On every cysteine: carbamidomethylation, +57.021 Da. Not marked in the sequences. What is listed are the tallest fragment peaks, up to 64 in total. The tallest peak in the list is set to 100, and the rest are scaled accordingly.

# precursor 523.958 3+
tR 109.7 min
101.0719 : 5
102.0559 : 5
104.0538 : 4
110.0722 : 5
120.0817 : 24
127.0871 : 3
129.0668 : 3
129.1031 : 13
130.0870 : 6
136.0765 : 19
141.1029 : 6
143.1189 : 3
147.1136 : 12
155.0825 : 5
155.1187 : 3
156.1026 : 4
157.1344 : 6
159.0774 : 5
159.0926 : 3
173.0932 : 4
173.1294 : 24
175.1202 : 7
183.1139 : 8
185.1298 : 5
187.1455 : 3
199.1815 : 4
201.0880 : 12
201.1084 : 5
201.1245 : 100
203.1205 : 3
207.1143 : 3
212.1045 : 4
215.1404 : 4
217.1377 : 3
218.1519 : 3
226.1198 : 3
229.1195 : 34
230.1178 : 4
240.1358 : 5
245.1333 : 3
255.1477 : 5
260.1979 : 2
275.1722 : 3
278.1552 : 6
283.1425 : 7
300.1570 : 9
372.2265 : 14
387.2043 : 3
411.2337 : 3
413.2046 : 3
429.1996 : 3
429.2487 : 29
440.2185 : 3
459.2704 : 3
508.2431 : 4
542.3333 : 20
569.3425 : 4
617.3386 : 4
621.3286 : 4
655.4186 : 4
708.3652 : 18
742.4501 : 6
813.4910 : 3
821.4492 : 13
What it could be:
  DLAEVTGAASLIGPGAK, 99%
Modified residues: none
Elemental formula: C68H116N18O24
Theoretical neutral mass: 1568.8410 Da
Matched intensity: 60%
Bond coverage: 12 of 16
Species: Candida albicans
Observed mass: 1568.852 Da
Labelled peaks:
101.0719 : 5 = int(GA-CO)
102.0559 : 5 = immonium E
104.0538 : 4 = none
110.0722 : 5 = none
120.0817 : 24 = none
127.0871 : 3 = int(GP-CO)
129.0668 : 3 = int(GA)
129.1031 : 13 = y1-H2O+
130.0870 : 6 = y1-NH3+
136.0765 : 19 = none
141.1029 : 6 = none
143.1189 : 3 = none
147.1136 : 12 = y1+
155.0825 : 5 = int(GP)
155.1187 : 3 = none
156.1026 : 4 = none
157.1344 : 6 = int(LA-CO)
159.0774 : 5 = int(TG)
159.0926 : 3 = none
173.0932 : 4 = int(AE-CO)
173.1294 : 24 = none
175.1202 : 7 = none
183.1139 : 8 = none
185.1298 : 5 = int(LA)
187.1455 : 3 = none
199.1815 : 4 = none
201.0880 : 12 = int(AE)
201.1084 : 5 = none
201.1245 : 100 = a2+
203.1205 : 3 = none
207.1143 : 3 = none
212.1045 : 4 = int(GPG)
215.1404 : 4 = none
217.1377 : 3 = none
218.1519 : 3 = y2+
226.1198 : 3 = int(PGA)
229.1195 : 34 = b2+
230.1178 : 4 = none
240.1358 : 5 = none
245.1333 : 3 = none
255.1477 : 5 = none
260.1979 : 2 = none
275.1722 : 3 = y3+
278.1552 : 6 = none
283.1425 : 7 = int(GPGA)
300.1570 : 9 = b3+
372.2265 : 14 = y4+
387.2043 : 3 = none
411.2337 : 3 = none
413.2046 : 3 = none
429.1996 : 3 = b4+
429.2487 : 29 = y5+
440.2185 : 3 = none
459.2704 : 3 = none
508.2431 : 4 = none
542.3333 : 20 = y6+
569.3425 : 4 = none
617.3386 : 4 = none
621.3286 : 4 = none
655.4186 : 4 = y7+
708.3652 : 18 = none
742.4501 : 6 = y8+
813.4910 : 3 = y9+
821.4492 : 13 = none

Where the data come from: Sampled organism(s): Candida albicans. Experimental condition: material: isolated mitochondria; extract: FASP trypsin digest. The proteins underwent trypsin digestion. Tandem mass spectra were obtained on LTQ Orbitrap Elite by means of HCD fragmentation.